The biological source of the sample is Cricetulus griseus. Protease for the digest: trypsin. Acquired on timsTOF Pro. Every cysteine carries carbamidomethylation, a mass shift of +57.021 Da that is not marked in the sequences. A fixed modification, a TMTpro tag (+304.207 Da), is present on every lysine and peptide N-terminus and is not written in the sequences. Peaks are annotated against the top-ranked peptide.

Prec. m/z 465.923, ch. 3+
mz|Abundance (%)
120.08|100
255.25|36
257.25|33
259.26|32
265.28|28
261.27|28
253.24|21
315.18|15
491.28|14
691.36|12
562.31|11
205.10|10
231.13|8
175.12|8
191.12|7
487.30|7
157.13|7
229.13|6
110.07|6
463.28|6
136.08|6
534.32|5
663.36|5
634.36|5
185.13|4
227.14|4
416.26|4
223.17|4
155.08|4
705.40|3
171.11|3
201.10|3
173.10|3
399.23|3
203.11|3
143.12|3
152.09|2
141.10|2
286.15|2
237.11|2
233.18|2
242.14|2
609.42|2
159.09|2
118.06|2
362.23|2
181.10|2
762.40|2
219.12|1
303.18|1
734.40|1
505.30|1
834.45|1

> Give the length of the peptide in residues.
Peptide length = 11 residues.

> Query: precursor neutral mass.
Mass (neutral) 1394.747 Da, computed as (m/z − 1.00728) × 3.

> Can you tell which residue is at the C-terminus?
R, that is, arginine.

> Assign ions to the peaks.
120.08 immonium F, 491.28 b2, 691.36 b4, 562.31 b3, 175.12 y1, 487.30 y5, 229.13 y2-NH3, 463.28 a2, 534.32 a3, 663.36 a4, 634.36 y6, 416.26 y4, 705.40 y7, 399.23 y4-NH3, 286.15 y3-NH3, 362.23 b1, 762.40 b5, 303.18 y3, 734.40 a5, 834.45 y8

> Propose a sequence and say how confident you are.
GEAEAFAIGAR
Estimated confidence: 99%

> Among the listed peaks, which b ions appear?
b1, b2, b3, b4 and b5.

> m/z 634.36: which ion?
m/z 634.36 is due to y6, that is, the last 6 residues (FAIGAR), charge 1+.

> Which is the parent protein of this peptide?
Flotillin (Flot1, A0A8C2MQG0), residues 320 to 330 (other genes whose proteins hold it: 1).

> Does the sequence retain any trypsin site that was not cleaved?
No missed sites.